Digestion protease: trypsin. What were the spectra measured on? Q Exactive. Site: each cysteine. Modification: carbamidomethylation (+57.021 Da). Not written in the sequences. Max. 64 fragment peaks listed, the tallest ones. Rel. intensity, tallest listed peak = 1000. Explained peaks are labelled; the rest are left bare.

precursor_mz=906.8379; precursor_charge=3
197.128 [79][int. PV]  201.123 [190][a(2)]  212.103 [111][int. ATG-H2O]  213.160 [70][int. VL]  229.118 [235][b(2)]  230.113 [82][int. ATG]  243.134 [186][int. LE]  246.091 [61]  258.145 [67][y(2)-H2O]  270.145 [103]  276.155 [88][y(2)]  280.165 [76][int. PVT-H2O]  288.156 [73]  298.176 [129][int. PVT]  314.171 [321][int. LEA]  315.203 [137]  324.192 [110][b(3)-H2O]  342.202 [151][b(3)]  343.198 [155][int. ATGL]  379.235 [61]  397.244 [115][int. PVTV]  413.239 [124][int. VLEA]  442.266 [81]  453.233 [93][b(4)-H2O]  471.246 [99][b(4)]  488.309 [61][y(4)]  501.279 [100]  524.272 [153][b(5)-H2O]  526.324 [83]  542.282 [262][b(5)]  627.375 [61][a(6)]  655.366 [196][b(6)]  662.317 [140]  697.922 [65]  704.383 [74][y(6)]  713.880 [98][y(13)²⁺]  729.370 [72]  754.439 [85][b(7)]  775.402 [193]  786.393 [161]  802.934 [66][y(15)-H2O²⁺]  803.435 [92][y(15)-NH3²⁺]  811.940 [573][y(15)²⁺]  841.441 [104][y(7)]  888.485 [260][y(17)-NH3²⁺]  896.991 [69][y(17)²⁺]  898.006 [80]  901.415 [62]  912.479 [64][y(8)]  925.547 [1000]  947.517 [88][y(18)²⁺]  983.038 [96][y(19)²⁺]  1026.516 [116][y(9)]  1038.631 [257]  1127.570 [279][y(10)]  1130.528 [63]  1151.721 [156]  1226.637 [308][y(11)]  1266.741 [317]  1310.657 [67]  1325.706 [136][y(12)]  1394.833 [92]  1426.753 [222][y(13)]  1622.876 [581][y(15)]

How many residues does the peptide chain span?
The peptide is 26 residues long.

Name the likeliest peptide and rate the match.
EVLEALVATGLPVTVVTNAHTDLVEK - confident, 99%
Probably mixed in: ISSMKDLLPILEQVAR [z=2] - b(3) 288.156, b(6) 662.317, b(7) 775.402, y(8) 925.547, y(9) 1038.631, y(10) 1151.721, y(11) 1266.741, y(12) 1394.833